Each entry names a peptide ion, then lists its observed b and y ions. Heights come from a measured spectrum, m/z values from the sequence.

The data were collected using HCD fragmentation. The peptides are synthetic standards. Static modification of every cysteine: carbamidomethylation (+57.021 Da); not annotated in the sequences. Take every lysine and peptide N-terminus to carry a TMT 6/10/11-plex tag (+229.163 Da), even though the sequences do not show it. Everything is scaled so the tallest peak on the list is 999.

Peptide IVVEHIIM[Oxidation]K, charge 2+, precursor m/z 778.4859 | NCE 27
343.25 909 b1
376.28 410 y1
442.32 819 b2
523.31 320 y2
541.39 699 b3
557.83 50 y7^2
607.36 300 y8^2
636.40 659 y3
670.43 999 b4
749.48 340 y4
807.49 699 b5
886.54 629 y5
920.58 529 b6
1015.58 320 y6
1033.66 350 b7
1114.65 270 y7
1180.70 140 b8
1213.72 430 y8

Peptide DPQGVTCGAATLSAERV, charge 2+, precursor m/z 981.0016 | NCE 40
274.19 130 y2
345.20 999 b1
403.23 20 y3
442.25 50 b2
474.27 30 y4
561.30 50 y5
570.31 110 b3
627.33 200 b4
674.38 40 y6
726.40 150 b5
775.43 30 y7
827.45 50 b6
846.47 40 y8
917.51 20 y9
922.46 10 b16^2
974.53 60 y10
987.48 20 b7
1044.50 40 b8
1115.54 50 b9
1134.56 60 y11
1186.57 30 b10
1235.60 110 y12
1287.62 10 b11
1334.67 20 y13
1391.69 60 y14
1519.75 10 y15
1616.81 190 y16

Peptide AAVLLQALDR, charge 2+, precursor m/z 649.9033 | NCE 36
175.12 999 y1
290.15 50 y2
301.21 320 b1
372.24 330 b2
403.23 40 y3
471.31 549 b3
474.27 90 y4
584.40 809 b4
602.33 110 y5
697.48 529 b5
715.41 180 y6
825.54 330 b6
828.49 290 y7
896.58 330 b7
927.56 230 y8
998.60 410 y9
1009.66 80 b8
1124.69 430 b9

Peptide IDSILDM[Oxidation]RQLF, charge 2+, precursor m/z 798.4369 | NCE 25
166.09 20 y1
279.17 30 y2
343.25 160 b1
407.23 10 y3
458.28 480 b2
545.31 50 b3
563.33 70 y4
595.33 130 b8^2
658.40 100 b4
659.36 70 b9^2
710.37 829 y5
715.90 260 b10^2
771.48 100 b5
825.39 20 y6
886.51 999 b6
938.48 30 y7
1138.59 140 y9
1189.64 30 b8
1253.62 50 y10

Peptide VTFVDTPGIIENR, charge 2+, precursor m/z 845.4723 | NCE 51
175.12 799 y1
289.16 539 y2
329.24 999 b1
351.20 110 y6^2
418.20 90 y3
430.29 759 b2
577.35 490 b3
644.37 20 y5
676.42 170 b4
701.39 40 y6
791.45 500 b5
798.45 90 y7
892.50 70 b6
899.49 40 y8
989.55 10 b7
1046.57 30 b8

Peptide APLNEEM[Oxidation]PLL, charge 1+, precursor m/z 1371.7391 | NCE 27
301.21 330 b1
342.24 60 y3
398.26 30 b2
489.27 70 y4
511.34 210 b3
625.39 210 b4
754.43 360 b5
861.40 20 y7
883.47 779 b6
1030.51 999 b7
1071.54 629 y9
1127.56 30 b8
1240.64 350 b9

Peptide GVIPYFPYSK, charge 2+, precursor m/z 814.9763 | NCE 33
287.19 100 b1
376.28 100 y1
386.26 699 b2
435.75 20 y5^2
463.31 120 y2
499.34 999 b3
565.81 20 y7^2
596.40 20 b4
622.35 20 y8^2
626.37 30 y3
723.42 500 y4
759.46 110 b5
870.49 120 y5
906.53 120 b6
1033.56 30 y6
1130.61 460 y7
1243.69 50 y8